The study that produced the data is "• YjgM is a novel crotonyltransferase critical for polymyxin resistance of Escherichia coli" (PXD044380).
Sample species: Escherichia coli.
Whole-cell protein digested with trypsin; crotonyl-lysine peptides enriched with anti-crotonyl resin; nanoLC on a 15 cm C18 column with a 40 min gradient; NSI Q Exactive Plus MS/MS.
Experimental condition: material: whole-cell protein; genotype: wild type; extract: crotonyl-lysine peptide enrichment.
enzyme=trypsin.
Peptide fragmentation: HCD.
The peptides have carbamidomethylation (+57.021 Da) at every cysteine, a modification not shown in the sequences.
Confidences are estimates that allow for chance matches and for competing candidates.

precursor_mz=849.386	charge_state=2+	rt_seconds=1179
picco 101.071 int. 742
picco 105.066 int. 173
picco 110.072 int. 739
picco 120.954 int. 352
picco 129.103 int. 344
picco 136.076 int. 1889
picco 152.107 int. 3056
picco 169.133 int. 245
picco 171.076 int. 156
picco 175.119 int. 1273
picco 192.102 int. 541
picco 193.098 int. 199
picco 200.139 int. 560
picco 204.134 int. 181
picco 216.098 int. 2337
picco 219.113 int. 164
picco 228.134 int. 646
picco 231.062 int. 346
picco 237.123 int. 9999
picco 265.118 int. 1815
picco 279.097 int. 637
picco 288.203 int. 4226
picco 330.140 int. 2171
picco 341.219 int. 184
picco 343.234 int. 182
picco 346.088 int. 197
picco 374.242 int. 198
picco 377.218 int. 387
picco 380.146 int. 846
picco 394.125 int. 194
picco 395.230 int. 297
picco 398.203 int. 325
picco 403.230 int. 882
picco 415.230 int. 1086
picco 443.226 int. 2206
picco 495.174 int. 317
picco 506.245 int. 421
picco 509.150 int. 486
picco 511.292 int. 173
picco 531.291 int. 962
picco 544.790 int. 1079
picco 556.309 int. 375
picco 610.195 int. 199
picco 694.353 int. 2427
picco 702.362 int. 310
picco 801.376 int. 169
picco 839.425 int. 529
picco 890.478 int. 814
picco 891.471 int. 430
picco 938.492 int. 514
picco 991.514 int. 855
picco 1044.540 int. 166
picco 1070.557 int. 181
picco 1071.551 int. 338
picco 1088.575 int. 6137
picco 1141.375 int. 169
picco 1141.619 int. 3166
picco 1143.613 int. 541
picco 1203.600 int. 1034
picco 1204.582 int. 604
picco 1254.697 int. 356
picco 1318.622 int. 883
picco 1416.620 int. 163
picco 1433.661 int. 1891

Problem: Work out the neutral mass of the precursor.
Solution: 1696.757 Da; that is (m/z − 1.00728) times 2.

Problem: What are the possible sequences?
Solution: TYDDDPTK(cr)YQDLR
Conf.: 0.99

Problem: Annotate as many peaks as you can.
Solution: 101.071 -> imm. Q | 136.076 -> imm. Y | 175.119 -> y1 | 231.062 -> int DD | 237.123 -> a2 | 265.118 -> b2 | 279.097 -> int YD | 288.203 -> y2 | 346.088 -> int DDD | 377.218 -> int PTK(cr)-H2O | 380.146 -> b3 | 394.125 -> int YDD | 395.230 -> int PTK(cr) | 403.230 -> y3 | 495.174 -> b4 | 509.150 -> int YDDD | 531.291 -> y4 | 544.790 -> y8^2+ | 610.195 -> b5 | 694.353 -> y5 | 801.376 -> int PTK(cr)YQD | 890.478 -> y6 | 991.514 -> y7 | 1070.557 -> y8-H2O | 1071.551 -> y8-NH3 | 1088.575 -> y8 | 1203.600 -> y9 | 1318.622 -> y10 | 1416.620 -> y11-NH3 | 1433.661 -> y11

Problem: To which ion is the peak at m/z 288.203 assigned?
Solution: Ion y2 is the peak at m/z 288.203: the last 2 residues (LR), charge 1+.